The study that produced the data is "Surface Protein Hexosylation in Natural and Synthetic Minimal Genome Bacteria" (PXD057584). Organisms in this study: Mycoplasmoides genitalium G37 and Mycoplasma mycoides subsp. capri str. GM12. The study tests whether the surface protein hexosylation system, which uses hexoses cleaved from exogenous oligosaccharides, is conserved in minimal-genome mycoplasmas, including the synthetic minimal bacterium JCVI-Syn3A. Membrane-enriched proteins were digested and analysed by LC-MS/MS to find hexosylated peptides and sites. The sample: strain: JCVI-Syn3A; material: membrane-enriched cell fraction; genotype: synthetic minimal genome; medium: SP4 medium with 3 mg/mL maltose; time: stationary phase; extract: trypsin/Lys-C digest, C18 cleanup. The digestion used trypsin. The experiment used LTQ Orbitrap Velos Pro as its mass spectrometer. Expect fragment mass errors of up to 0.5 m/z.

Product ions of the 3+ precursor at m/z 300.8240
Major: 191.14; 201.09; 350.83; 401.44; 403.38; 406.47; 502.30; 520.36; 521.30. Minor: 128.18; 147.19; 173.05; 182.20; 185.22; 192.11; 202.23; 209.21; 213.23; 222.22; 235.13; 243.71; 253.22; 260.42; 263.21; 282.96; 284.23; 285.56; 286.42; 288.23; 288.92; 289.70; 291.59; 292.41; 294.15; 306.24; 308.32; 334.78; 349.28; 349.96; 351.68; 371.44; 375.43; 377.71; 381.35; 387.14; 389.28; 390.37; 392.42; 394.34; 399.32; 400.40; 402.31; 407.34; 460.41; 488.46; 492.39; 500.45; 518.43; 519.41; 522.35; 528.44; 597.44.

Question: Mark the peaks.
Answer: y1 = 147.19 | y3 = 381.35 | y3++ = 191.14 | y6++ = 350.83 | y7++ = 401.44 | b2 = 201.09 | b5 = 520.36 | b5-H2O = 502.30 | b5 M+1 = 521.30

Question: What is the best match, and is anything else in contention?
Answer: VTGFDPHK
Reliability: 90%

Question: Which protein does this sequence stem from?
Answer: L-lactate dehydrogenase (ldh, O52354, Mycoplasmoides gallisepticum), residues 138 to 145; number of other genes with the same peptide: 1.

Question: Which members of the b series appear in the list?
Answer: b2 and b5.